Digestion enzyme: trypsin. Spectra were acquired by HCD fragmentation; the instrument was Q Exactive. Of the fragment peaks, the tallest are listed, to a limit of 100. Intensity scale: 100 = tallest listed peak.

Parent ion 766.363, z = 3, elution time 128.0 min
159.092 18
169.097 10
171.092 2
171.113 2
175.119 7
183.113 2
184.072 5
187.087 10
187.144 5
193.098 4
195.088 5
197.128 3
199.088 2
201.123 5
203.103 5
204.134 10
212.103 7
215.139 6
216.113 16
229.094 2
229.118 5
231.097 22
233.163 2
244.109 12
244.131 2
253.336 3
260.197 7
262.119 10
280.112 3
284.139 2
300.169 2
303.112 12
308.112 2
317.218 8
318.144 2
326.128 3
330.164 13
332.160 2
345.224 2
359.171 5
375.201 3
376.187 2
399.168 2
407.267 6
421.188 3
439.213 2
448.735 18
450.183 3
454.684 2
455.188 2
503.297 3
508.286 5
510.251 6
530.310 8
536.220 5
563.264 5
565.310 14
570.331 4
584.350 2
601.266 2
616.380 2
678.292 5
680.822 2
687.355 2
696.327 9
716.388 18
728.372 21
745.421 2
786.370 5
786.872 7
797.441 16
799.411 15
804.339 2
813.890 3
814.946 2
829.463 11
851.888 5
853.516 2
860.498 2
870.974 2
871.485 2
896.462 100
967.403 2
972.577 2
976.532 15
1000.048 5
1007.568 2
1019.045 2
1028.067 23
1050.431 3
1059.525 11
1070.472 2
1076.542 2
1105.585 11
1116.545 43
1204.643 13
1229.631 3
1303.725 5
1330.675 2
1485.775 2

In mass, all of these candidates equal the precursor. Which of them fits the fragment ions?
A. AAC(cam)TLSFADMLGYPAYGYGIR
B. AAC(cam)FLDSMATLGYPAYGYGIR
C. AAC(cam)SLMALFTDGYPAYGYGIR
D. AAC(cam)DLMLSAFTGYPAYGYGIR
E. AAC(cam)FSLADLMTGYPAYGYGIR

B, AAC(cam)FLDSMATLGYPAYGYGIR. Matching the b and y ions to the spectrum gives 12 for A, 17 for B, 11 for C, 11 for D and 12 for E.

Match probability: 99%
Matched peaks: [(896.462, "y8"), (1116.545, "y10"), (728.372, "y6"), (448.735, "y8²⁺"), (799.411, "y7"), (565.310, "y5"), (303.112, "b3"), (1059.525, "y9"), (175.119, "y1"), (536.220, "int C(cam)FLD"), (563.264, "b5"), (508.286, "y4"), (678.292, "b6"), (421.188, "int C(cam)FL"), (1050.431, "b10-H2O"), (1229.631, "y11"), (450.183, "b4"), (345.224, "y3"), (332.160, "int YPA"), (1330.675, "y12"), (376.187, "int FLD"), (967.403, "b9"), (318.144, "int GYP")]